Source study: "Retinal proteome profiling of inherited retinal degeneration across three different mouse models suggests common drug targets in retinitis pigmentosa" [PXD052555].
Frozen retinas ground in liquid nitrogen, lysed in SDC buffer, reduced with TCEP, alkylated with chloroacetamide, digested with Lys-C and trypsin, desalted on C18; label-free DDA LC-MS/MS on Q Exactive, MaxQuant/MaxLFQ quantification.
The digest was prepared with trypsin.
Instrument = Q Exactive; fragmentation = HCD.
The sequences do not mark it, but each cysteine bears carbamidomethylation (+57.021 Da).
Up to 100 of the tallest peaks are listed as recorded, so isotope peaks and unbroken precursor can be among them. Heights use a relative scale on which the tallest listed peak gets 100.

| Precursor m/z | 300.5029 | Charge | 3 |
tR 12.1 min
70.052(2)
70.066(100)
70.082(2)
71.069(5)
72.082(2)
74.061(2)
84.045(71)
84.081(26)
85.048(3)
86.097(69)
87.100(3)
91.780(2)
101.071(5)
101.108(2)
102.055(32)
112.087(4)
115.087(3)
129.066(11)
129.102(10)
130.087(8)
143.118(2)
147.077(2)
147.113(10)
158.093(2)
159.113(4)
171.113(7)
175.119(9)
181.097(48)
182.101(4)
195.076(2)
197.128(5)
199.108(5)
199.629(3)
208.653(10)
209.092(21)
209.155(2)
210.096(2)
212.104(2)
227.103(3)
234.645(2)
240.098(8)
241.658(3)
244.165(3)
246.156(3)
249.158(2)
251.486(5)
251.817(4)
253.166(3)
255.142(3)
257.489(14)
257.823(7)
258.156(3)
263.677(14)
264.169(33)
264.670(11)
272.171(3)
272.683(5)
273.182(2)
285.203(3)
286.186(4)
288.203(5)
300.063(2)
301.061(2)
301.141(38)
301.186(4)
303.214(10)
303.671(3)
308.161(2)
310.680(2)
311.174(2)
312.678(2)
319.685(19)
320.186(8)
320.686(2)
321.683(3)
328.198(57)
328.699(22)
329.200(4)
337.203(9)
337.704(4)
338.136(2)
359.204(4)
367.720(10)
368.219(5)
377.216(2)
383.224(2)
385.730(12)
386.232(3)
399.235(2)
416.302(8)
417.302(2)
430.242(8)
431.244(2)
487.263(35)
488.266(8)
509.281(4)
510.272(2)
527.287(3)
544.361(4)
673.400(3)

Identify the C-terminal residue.
Lysine, i.e. K.

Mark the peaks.
147.113  y1
74.061  y1²⁺
303.214  y2
416.302  y3
208.653  y3²⁺
544.361  y4
272.683  y4²⁺
673.400  y5
337.203  y5²⁺
385.730  y6²⁺
257.489  y6³⁺
227.103  b2
129.102  y1-H2O
130.087  y1-NH3
285.203  y2-H2O
286.186  y2-NH3
264.169  y4-NH3²⁺
328.198  y5-H2O²⁺
377.216  y6-NH3²⁺
209.092  b2-H2O
338.136  b3-H2O
102.055  a1
199.108  a2
70.066  imm P
84.045  imm E-H2O
84.081  imm K-NH3
86.097  imm L/I
101.071  imm Q
101.108  imm K
112.087  imm R-NH3
71.069  imm P M+1
85.048  imm E-H2O M+1
87.100  imm L/I M+1
209.155  y3²⁺ M+1
210.096  b2-H2O M+1
257.823  y6³⁺ M+1
258.156  y6³⁺ M+2
264.670  y4-NH3²⁺ M+1
273.182  y4²⁺ M+1
328.699  y5-H2O²⁺ M+1
329.200  y5-H2O²⁺ M+2
337.704  y5²⁺ M+1
386.232  y6²⁺ M+1
417.302  y3 M+1

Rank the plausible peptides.
1. EPEQLRK, 99%